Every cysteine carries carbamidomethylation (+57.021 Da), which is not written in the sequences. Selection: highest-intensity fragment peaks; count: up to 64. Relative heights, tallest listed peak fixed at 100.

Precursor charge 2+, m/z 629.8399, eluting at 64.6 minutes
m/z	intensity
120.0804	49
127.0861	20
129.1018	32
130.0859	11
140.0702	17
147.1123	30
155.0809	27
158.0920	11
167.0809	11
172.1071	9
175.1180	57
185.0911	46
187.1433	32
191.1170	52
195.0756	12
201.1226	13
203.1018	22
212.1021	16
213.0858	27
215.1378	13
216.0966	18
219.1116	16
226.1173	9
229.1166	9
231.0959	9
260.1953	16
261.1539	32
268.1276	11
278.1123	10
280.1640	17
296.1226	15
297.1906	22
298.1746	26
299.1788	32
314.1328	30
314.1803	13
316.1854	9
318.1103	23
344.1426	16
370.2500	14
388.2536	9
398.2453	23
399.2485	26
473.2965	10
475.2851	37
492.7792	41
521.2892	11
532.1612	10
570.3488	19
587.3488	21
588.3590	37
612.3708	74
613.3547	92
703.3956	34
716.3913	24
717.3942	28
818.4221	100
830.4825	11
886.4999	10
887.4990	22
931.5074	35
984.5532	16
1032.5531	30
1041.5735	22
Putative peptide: AFGPGLEGGLVNK, 0.99
Theoretical neutral mass: 1257.6717 Da; Explained intensity: 17%; Observed mass: 1257.665 Da; Order not fixed by the main ion series: A1-F2, G3-P4, G5-L6, G8-V11
Assignments: 191.1170 -> a2, 120.0804 -> imm. F, 261.1539 -> y2, 129.1018 -> y1-H2O, 147.1123 -> y1, 716.3913 -> y7, 587.3488 -> y6, 219.1116 -> b2, 130.0859 -> y1-NH3, 886.4999 -> y9

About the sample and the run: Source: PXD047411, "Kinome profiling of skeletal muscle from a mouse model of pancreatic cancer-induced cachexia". The sample analysed here came from Mus musculus. The sample was digested using trypsin. Instrument used: Q Exactive HF. Fragmentation used: HCD.